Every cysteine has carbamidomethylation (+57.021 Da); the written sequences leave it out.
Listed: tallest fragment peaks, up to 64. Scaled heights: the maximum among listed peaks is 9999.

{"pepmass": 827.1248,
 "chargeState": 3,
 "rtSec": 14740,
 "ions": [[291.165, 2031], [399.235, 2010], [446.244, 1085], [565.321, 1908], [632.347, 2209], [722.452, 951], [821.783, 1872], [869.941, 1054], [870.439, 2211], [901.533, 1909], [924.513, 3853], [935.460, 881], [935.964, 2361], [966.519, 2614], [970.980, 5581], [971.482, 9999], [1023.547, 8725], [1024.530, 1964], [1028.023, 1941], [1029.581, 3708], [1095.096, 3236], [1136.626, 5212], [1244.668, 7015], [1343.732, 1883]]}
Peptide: RIEPLIEDGLVDEVLRPLMSGK (50%); or RIEPLIEDGLVDEVIRPLMSGK (50%)
Ion assignments (top candidate): y3 (291.165), b3 (399.235), y10++ (565.321), y6 (632.347), b6 (722.452), y8 (901.533), b16++ (924.513), b8 (966.519), b9 (1023.547), b18++ (1029.581), b19++ (1095.096), b10 (1136.626), y11 (1244.668), y12 (1343.732)

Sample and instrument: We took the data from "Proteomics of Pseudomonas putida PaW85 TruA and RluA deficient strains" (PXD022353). Species sampled: Pseudomonas putida KT2440. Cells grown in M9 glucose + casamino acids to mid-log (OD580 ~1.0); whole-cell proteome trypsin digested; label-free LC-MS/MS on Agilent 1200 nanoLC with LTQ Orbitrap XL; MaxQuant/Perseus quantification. Conditions of this sample: strain: PaW85 (KT2440 isogenic); material: whole cells; genotype: rluA deletion; medium: M9 glucose + casamino acids; time: mid-log phase. Peptides were generated by digestion with trypsin. Mass spectrometer: LTQ Orbitrap XL.